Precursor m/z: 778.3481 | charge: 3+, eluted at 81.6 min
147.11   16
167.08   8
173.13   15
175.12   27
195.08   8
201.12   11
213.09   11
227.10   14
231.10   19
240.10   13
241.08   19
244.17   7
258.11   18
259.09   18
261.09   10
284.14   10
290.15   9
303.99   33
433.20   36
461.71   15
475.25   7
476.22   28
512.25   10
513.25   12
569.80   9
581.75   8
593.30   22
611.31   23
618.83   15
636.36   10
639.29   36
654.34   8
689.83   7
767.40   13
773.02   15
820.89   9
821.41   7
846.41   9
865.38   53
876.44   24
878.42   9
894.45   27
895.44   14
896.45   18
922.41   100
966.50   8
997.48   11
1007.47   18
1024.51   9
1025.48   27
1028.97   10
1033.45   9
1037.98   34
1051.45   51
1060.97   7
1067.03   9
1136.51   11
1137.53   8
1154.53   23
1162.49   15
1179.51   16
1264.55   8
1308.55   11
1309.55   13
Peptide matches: {"EEPRVPWMEQEGPEYWDR": 0.99}
Modified residues: none
Formula: C104H145N27O33S
Monoisotopic mass: 2332.0219 Da
Error: +0.3 ppm
Explained intensity: 72%
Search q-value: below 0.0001
Measured neutral mass: 2332.022 Da
Annotated peaks: 175.12 y1 | 227.10 internal EP | 231.10 a2 | 240.10 internal EQ-H2O | 241.08 b2-H2O | 258.11 internal EQ | 259.09 b2 | 261.09 internal ME | 284.14 internal PW | 290.15 y2 | 433.20 y6^2 | 461.71 y7^2 | 476.22 y3 | 512.25 b4 | 513.25 b8^2 | 593.30 b5-H2O | 611.31 b5 | 636.36 internal PRVPW | 639.29 y4 | 767.40 internal PRVPWM | 865.38 y6 | 876.44 b7-H2O | 894.45 b7 | 922.41 y7 | 1007.47 b8-H2O | 1025.48 b8 | 1028.97 y16-H2O^2 | 1037.98 y16^2 | 1051.45 y8 | 1136.51 b9-H2O | 1154.53 b9 | 1162.49 y9-NH3 | 1179.51 y9 | 1308.55 y10 | 1309.55 y10 M+1

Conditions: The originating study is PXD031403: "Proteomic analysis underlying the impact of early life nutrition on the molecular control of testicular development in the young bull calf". Sample source (organism): Bos taurus. The sample: material: testes parenchyma. The sample was digested using trypsin. Precursors were fragmented using HCD; instrument: Q Exactive.